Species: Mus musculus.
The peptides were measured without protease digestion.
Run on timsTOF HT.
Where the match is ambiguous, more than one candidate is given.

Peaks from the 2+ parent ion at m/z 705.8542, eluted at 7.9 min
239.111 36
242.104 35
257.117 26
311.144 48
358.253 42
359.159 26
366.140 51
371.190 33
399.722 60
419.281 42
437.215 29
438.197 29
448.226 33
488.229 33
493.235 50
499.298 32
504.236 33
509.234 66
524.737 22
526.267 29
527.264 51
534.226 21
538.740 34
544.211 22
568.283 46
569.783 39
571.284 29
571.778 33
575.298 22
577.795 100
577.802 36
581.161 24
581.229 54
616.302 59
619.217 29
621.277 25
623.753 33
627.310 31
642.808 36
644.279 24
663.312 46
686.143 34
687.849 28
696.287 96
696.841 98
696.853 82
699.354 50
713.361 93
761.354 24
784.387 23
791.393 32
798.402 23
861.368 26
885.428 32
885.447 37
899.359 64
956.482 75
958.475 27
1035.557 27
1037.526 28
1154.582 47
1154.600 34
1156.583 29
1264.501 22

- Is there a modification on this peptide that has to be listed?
  No, none to report.

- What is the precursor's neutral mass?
  (m/z − 1.00728) × 2 = 1409.694 Da.

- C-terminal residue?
  That is aspartate (D).

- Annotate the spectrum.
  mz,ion
359.159,y(3)
616.302,y(5)
713.361,y(6)
784.387,y(7)
885.447,y(8)
956.482,y(9)
1154.582,y(11)
577.795,y(11)++
526.267,b(5)
627.310,b(6)
575.298,b(11)++
239.111,b(2)-H2O
437.215,b(4)-H2O
438.197,b(4)-NH3
509.234,b(5)-NH3
696.841,prec-H2O++

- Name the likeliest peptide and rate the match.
  QQPTATAPTRPQD, 99%

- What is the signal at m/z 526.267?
  The ion at m/z 526.267 is b(5), corresponding to the first 5 residues (QQPTA), charge 1+.

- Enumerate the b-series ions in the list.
  b5, b6 and b11.

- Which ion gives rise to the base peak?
  The peak at m/z 577.795 is y(11)++: the last 11 residues (PTATAPTRPQD), charge 2+.

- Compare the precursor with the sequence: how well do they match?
  The deviation from the calculated m/z of 705.8522 is +2.8 ppm.